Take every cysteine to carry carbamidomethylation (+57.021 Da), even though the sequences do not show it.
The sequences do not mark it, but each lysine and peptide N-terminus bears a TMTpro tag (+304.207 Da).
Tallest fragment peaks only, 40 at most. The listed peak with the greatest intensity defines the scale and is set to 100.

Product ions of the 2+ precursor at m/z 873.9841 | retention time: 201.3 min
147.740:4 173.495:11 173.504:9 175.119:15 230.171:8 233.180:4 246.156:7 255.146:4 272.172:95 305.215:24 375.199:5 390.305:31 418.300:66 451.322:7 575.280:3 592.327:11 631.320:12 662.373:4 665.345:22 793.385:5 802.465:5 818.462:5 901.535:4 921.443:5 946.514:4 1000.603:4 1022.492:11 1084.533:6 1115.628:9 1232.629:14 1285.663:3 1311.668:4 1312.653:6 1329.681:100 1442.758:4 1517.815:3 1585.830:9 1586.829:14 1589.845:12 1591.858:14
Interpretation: LPPITQFAAEEAR
Probability correct: 0.90
Competing matches: none close
Modifications: only the fixed ones
Formula: C73[13C]7H128N18[15N]2O23
Monoisotopic mass: 1745.9637 Da
Share of listed intensity explained: 55%
Taxon: Mus musculus
Neutral mass: 1745.954 Da
Assigned peaks: [(1329.68, "y(12)"), (418.30, "b(1)"), (390.31, "a(1)"), (305.22, "cleaved tag"), (665.35, "y(12)^2"), (175.12, "y(1)"), (1232.63, "y(11)"), (1022.49, "y(9)"), (246.16, "y(2)"), (1312.65, "y(12)-17"), (921.44, "y(8)"), (375.20, "y(3)"), (793.39, "y(7)"), (1311.67, "y(12)-18"), (575.28, "y(5)")]
Probably co-isolated: GTEPIVVDPFDPR (2+, m/z 873.47): y(2) 272.17, b(3) 592.33, y(5) 631.32, b(5) 802.47, b(6) 901.54, b(7) 1000.60, b(8) 1115.63

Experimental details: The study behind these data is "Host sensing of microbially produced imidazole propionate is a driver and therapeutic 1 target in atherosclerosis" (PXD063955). Species: Mus musculus. Proteins were proteolysed with trypsin. Instrument: Orbitrap Fusion (fragmentation by HCD).